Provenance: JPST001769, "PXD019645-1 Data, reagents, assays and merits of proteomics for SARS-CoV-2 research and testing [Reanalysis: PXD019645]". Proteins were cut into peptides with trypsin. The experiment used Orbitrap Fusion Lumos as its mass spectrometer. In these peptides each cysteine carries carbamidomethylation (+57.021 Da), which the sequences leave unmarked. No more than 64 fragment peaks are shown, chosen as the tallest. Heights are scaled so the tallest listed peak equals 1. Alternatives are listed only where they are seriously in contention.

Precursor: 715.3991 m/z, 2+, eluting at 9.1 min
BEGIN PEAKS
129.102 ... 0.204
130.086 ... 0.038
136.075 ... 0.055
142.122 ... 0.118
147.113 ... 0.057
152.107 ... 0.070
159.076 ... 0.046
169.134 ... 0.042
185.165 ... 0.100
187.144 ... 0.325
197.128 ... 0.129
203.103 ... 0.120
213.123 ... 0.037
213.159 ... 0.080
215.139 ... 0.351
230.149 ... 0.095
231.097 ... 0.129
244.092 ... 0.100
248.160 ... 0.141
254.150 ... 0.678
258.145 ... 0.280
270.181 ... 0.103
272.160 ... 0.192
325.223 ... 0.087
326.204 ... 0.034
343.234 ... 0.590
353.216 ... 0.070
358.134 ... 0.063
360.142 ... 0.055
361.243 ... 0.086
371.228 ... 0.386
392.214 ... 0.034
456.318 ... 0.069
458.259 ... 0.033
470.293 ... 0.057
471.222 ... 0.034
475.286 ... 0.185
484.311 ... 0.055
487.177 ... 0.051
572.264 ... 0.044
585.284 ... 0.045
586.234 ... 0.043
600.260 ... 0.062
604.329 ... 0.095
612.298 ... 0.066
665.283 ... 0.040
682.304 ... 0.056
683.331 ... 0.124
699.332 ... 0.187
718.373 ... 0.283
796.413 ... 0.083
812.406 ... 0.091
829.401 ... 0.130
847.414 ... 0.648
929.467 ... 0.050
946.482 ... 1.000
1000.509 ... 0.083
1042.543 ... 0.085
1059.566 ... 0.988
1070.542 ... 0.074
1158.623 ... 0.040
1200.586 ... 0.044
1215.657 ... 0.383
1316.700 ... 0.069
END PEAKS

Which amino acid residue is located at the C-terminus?
Lysine, written K.

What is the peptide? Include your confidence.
{"LTGVIVENENITK": "99%"}

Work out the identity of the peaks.
147.113 y1, 248.160 y2, 361.243 y3, 475.286 y4, 604.329 y5, 718.373 y6, 847.414 y7, 946.482 y8, 1059.566 y9, 1215.657 y11, 1316.700 y12, 215.139 b2, 272.160 b3, 371.228 b4, 484.311 b5, 129.102 y1-H2O, 130.086 y1-NH3, 230.149 y2-H2O, 343.234 y3-H2O, 458.259 y4-NH3, 829.401 y7-H2O, 1042.543 y9-NH3, 197.128 b2-H2O, 254.150 b3-H2O, 353.216 b4-H2O, 187.144 a2, 456.318 a5, 159.076 int(TG), 185.165 int(VI-CO), 213.159 int(VI), 244.092 int(EN), 258.145 int(TGV), 270.181 int(GVI), 358.134 int(NEN), 471.222 int(NENI), 487.177 int(ENEN)

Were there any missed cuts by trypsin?
Zero.

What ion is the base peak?
The ion at m/z 946.482 is y8, corresponding to the last 8 residues (VENENITK), charge 1+.

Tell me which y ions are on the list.
y1, y2, y3, y4, y5, y6, y7, y8, y9, y11 and y12.